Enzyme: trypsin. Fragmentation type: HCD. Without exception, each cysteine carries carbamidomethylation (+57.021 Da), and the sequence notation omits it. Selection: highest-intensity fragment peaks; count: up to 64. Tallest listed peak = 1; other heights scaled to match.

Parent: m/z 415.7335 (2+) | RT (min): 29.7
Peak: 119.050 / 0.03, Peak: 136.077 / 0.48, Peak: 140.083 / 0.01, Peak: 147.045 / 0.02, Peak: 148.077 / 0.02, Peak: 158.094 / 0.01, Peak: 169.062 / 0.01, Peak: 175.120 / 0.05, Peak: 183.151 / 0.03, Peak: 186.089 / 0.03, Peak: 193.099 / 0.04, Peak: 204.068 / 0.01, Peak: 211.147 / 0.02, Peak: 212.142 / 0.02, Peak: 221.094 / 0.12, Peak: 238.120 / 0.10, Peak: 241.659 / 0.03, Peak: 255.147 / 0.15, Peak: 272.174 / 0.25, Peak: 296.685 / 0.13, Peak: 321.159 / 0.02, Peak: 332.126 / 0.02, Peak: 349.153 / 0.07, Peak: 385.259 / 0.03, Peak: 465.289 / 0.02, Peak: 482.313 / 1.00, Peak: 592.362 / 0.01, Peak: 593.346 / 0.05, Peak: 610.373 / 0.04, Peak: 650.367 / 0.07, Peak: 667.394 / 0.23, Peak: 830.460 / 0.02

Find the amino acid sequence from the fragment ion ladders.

A neutral mass of 829.452 Da follows from the precursor at m/z 415.7335 with charge 2+.

y series, read from the C-terminus, starting from water plus a proton (19.018):
y1 175.120: +156.102 = R
y2 272.174: +97.054 = P
y3 385.259: +113.085 = L/I
y4 482.313: +97.054 = P
y5 610.373: +128.060 = Q
y6 667.394: +57.021 = G
Between the last y ion and the whole peptide (MH+): 163.07 = Y

Reading from the N-terminal end, the b series starts at a proton (1.007):
b2 221.094: +220.087 = a gap consistent with G + Y
b3 349.153: +128.059 = Q

Match = YGQPIPR, mass (calc.) = 829.445 Da. The steps do not tell L from I, so the letters chosen there are not shown by the ladders.

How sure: 99%
Annotated peaks:
- 175.120: y1
- 272.174: y2
- 385.259: y3
- 482.313: y4
- 241.659: y4(2+)
- 610.373: y5
- 667.394: y6
- 221.094: b2
- 349.153: b3
- 158.094: y1-NH3
- 255.147: y2-NH3
- 465.289: y4-NH3
- 593.346: y5-NH3
- 650.367: y6-NH3
- 332.126: b3-NH3
- 193.099: a2
- 321.159: a3
- 830.460: precursor
- 183.151: int. PI-CO
- 186.089: int. GQ
- 211.147: int. PI
- 136.077: Y immonium